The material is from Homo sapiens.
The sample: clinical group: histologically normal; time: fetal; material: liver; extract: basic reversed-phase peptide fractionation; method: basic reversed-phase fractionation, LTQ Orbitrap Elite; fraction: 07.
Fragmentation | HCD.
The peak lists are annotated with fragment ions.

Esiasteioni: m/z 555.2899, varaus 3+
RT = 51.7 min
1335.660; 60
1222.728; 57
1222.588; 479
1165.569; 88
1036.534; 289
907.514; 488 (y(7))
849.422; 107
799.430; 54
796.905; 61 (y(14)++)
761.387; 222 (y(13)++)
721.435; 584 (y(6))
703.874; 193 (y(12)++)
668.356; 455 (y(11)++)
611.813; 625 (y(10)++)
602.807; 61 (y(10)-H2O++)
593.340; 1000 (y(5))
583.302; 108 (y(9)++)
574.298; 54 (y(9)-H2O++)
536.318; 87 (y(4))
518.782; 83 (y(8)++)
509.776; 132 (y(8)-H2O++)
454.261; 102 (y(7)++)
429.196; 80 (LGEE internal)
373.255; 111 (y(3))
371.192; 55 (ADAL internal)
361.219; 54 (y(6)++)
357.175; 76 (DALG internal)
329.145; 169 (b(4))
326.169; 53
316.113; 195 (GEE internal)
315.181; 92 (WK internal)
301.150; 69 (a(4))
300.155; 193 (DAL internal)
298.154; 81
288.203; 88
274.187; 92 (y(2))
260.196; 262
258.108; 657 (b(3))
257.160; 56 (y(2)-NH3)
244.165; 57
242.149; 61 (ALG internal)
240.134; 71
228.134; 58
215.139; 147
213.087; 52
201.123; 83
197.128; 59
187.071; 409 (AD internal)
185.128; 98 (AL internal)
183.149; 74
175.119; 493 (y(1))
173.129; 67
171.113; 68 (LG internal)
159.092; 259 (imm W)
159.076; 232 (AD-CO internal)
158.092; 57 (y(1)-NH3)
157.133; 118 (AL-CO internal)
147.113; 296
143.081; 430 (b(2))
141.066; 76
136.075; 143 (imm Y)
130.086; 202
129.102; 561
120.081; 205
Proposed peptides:
1. AADALGEEWKGYVVR, probability 99%
Elemental formula: C75H114N20O23 | Error: +6.8 ppm | Share of listed intensity explained: 70% | Bond coverage: 14 of 14 | Neutral mass: 1662.848 Da | Residues the ladder does not order: none